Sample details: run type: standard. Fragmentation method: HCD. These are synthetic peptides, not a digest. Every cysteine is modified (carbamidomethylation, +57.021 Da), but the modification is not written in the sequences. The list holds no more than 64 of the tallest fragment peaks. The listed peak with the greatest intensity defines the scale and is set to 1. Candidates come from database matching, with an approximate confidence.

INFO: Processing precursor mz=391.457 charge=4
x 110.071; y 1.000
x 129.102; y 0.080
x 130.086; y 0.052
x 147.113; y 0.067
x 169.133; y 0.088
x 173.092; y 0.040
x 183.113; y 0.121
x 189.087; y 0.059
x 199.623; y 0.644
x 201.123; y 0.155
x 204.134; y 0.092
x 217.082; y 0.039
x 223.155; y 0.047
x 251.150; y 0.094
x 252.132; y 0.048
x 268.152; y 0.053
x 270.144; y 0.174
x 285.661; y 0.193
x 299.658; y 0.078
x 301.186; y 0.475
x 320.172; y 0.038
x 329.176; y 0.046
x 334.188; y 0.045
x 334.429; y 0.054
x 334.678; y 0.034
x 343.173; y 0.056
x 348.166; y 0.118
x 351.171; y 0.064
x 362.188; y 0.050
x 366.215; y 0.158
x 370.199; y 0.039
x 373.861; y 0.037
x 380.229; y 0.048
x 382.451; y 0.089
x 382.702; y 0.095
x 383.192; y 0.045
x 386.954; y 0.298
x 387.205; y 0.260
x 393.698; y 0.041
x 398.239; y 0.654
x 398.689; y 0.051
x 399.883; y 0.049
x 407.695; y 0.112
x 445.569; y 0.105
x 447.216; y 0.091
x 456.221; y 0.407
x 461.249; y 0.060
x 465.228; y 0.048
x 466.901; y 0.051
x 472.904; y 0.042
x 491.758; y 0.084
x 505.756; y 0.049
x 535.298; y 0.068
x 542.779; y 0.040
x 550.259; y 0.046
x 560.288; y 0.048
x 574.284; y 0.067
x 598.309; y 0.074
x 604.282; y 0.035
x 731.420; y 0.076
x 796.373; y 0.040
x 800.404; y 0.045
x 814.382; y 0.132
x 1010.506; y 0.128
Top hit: EVHLHSEPVHPPGK
Probability: 0.99
PTMs: none; Elemental formula: C70H107N21O20; Explained intensity: 80%; Cleavages seen: 10 of 13; Stretches of unproven order: E1-V2, H5-E7
Fragment matches: y_1 +K at 147.113; y_2 +G at 204.134; y_3 +P at 301.186; y_4 +P at 398.239; y_4 2+ at 199.623; y_5 +H at 535.298; y_5 2+ at 268.152; y_7 +PV at 731.420; y_7 2+ at 366.215; y_10 2+ +HSE at 542.779; y_10 3+ at 362.188; y_11 3+ +L at 399.883; y_12 3+ +H at 445.569; y_12 4+ at 334.429; b_8 2+ at 465.228; b_13 3+ at 472.904; y_1-H2O at 129.102; y_1-NH3 at 130.086; y_4-H2O at 380.229; b_3-H2O at 348.166; b_4-H2O at 461.249; b_5-H2O at 598.309; b_5-H2O 2+ at 299.658; b_6-H2O 2+ at 343.173; b_7-H2O at 814.382; b_7-H2O 2+ at 407.695; b_8-H2O 2+ at 456.221; b_9-H2O at 1010.506; b_9-H2O 2+ at 505.756; b_10-H2O 2+ at 574.284; a_2 at 201.123; p-H2O 4+ at 386.954; int SE-CO at 189.087; int SE at 217.082; int HL-CO at 223.155; int HL at 251.150; int PPG at 252.132; int PVH at 334.188; imm(H) at 110.071; y_12 4+ 13C at 334.678; p-H2O 4+ 13C at 387.205